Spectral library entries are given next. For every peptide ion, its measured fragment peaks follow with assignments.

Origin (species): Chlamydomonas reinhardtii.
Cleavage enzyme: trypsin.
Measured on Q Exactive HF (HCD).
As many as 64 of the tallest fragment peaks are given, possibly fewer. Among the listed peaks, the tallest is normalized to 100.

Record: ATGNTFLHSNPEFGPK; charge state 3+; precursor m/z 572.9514
100.076: 35
101.071: 7
102.055: 6 <Imm-E>
110.061: 13
110.072: 25 <Imm-H>
120.081: 12 <Imm-F>
127.087: 18
129.102: 6 <y_1-H2O>
136.076: 16
140.071: 14
141.102: 11
145.097: 45 <a_2>
147.101: 9
147.112: 6 <y_1>
155.081: 15 <b_2-H2O>
159.077: 14
168.066: 15
172.071: 6
173.092: 30 <b_2>
175.119: 17
185.093: 15
185.129: 11
203.103: 94
207.113: 18
212.103: 8 <b_3-H2O>
213.087: 7
226.155: 8 <y_2-H2O>
231.097: 100
235.108: 8
244.166: 19 <y_2>
251.149: 6
256.093: 6
272.174: 13
273.119: 11 <TGN internal>
284.124: 6
286.140: 7
288.203: 7
301.187: 17 <y_3>
302.138: 12
402.177: 6
415.197: 17
417.161: 27
448.256: 20 <y_4>
460.286: 16
498.223: 9
506.747: 21 <y_9++>
516.232: 6
531.325: 54
563.286: 6 <y_10++>
630.393: 79
632.331: 24
674.349: 20 <y_6>
729.462: 33
731.399: 6
764.363: 6 <y_14-NH3++>
772.877: 17 <y_14++>
788.390: 10 <y_7>
844.490: 38
846.434: 16
875.426: 31 <y_8>
912.506: 7
915.526: 92
1012.486: 27 <y_9>
1125.556: 10 <y_10>
Chance of being right: 0.99

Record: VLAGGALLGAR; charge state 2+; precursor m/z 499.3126
101.071: 7
104.053: 4
110.072: 11
114.091: 7
115.087: 4
120.081: 100
129.102: 21
130.087: 6
131.070: 6
136.076: 45
147.101: 24
147.113: 9
149.080: 4
157.133: 4
158.093: 5 <y_1-NH3>
159.091: 3
159.112: 4
166.086: 10
171.113: 7
173.128: 34
175.119: 20 <y_1>
185.129: 6
185.165: 69 <a_2>
187.145: 5
197.128: 4
199.180: 7
201.124: 17
203.066: 4
209.140: 5
213.159: 36 <b_2>
214.632: 4
221.092: 8
223.108: 12
228.134: 5
237.134: 6
249.160: 57
252.133: 5
277.154: 14
294.181: 12
296.196: 4
303.177: 7 <y_3>
313.224: 3
339.674: 6
350.220: 5
365.185: 4
370.207: 6
385.172: 12
416.260: 9 <y_4>
572.326: 4
574.329: 9
581.289: 7
600.376: 4 <y_6>
621.043: 4
657.403: 9 <y_7>
678.346: 18
679.339: 7
687.406: 9
714.425: 29 <y_8>
767.437: 5
785.334: 6
785.462: 69 <y_9>
800.494: 26
873.144: 4
898.550: 7 <y_10>
Chance of being right: 0.99

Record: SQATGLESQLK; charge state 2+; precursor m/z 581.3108
101.072: 4 <Imm-Q>
105.066: 63
105.169: 2
120.081: 2
129.103: 7 <y_1-H2O>
130.086: 4 <y_1-NH3>
147.113: 9 <y_1>
164.035: 6
171.076: 3
171.113: 4 <GL internal>
173.093: 5 <AT internal>
179.049: 27
181.061: 26
188.103: 5 <a_2>
198.087: 5 <b_2-H2O>
199.071: 16 <b_2-NH3>
212.103: 2
216.098: 100 <b_2>
217.133: 18
242.114: 2
245.128: 16
250.086: 8
252.098: 2
260.197: 8 <y_2>
269.125: 3 <b_3-H2O>
270.108: 4 <b_3-NH3>
287.135: 21 <b_3>
300.155: 3 <GLE internal>
314.149: 5
315.202: 3
327.129: 3 <ESQ-H2O internal>
329.181: 2 <SQL internal>
332.160: 16
337.118: 8
345.139: 3 <ESQ internal>
357.191: 2
370.172: 2 <b_4-H2O>
370.244: 3 <y_3-H2O>
371.230: 4 <y_3-NH3>
385.187: 8
386.195: 2
388.183: 3 <b_4>
388.256: 5 <y_3>
401.203: 3 <TGLE internal>
403.200: 4
454.228: 3
472.242: 2
475.288: 20 <y_4>
484.185: 3
515.246: 2
558.291: 2 <b_6>
563.228: 2
586.318: 3 <y_5-H2O>
604.330: 13 <y_5>
669.316: 3 <b_7-H2O>
687.333: 3 <b_7>
717.412: 6 <y_6>
774.436: 25 <y_7>
776.435: 2
857.472: 3 <y_8-H2O>
875.484: 26 <y_8>
928.508: 5 <y_9-H2O>
946.520: 39 <y_9>
1057.542: 4
Chance of being right: 0.99

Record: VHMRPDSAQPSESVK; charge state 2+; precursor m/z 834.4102
101.071: 10 <Imm-Q>
109.029: 7
110.072: 6 <Imm-H>
127.039: 14
129.102: 23 <y_1-H2O>
130.086: 22 <y_1-NH3>
145.050: 24
147.102: 15
147.113: 46 <y_1>
163.060: 9
166.061: 12
175.119: 6
183.065: 7
185.092: 10 <PS internal>
201.076: 6
219.086: 5
220.108: 5
237.135: 29 <b_2>
246.181: 19 <y_2>
289.128: 9
296.124: 13 <PSE-H2O internal>
314.135: 11 <PSE internal>
325.112: 9
333.213: 35 <y_3>
368.176: 10 <b_3>
383.156: 23
401.167: 23 <PSES internal>
462.258: 8 <y_4>
472.243: 7
497.747: 7
511.747: 28 <b_9++>
524.274: 14 <b_4>
560.272: 6 <b_10++>
603.789: 9 <b_11++>
628.334: 6 <y_6-H2O>
646.342: 41 <y_6>
659.302: 6 <b_12-H2O++>
659.807: 7 <b_12-H2O++ isotope>
668.311: 9 <b_12++>
695.356: 6
702.822: 20 <b_13-H2O++>
711.826: 10 <b_13++>
716.432: 21
736.358: 29 <b_6>
752.354: 6 <b_14-H2O++>
756.377: 6
784.877: 7 <y_14++>
825.403: 16 <parent-H2O++>
875.481: 6
894.425: 11 <b_8>
932.468: 13 <y_9>
943.487: 7
994.484: 20 <a_9>
1022.484: 100 <b_9>
1144.558: 12 <y_11>
1145.546: 8
1188.542: 7
1250.635: 13
1307.608: 9
1335.617: 14 <b_12>
1404.610: 10
1422.631: 7 <b_13>
1493.716: 10 <a_14>
1521.701: 7 <b_14>
Chance of being right: 0.99

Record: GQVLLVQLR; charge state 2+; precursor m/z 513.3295
101.071: 5 <Imm-Q>
104.054: 4
110.072: 10
113.060: 4
116.071: 5
120.081: 18
129.056: 4
129.066: 9
129.102: 6
131.070: 7
132.102: 6
136.076: 12
141.066: 6
143.118: 5
147.101: 13
147.112: 5
149.081: 4
152.034: 6
158.093: 7 <a_2>
159.113: 8
161.092: 7
167.081: 7
169.061: 25 <b_2-NH3>
171.076: 6
175.119: 20 <y_1>
183.112: 5
185.092: 5
185.165: 8 <VL-CO internal>
186.087: 100 <b_2>
189.087: 5
197.129: 6
199.181: 8 <LL-CO internal>
200.139: 4 <QV-CO internal>
201.124: 5
203.128: 4
213.159: 9 <VL internal>
215.139: 7
227.175: 5 <LL internal>
228.135: 6 <QV internal>
242.150: 5 <QL internal>
245.186: 5
249.160: 4
257.124: 4
271.175: 4 <y_2-NH3>
285.156: 17 <b_3>
288.204: 4 <y_2>
299.172: 5
347.156: 6
353.217: 4
381.222: 4
416.178: 12
416.260: 10 <y_3>
434.187: 9
515.330: 26 <y_4>
569.256: 5
579.241: 19
597.253: 14
628.414: 37 <y_5>
711.373: 6
741.497: 43 <y_6>
750.408: 4
763.320: 6
840.565: 27 <y_7>
911.489: 4
Chance of being right: 0.99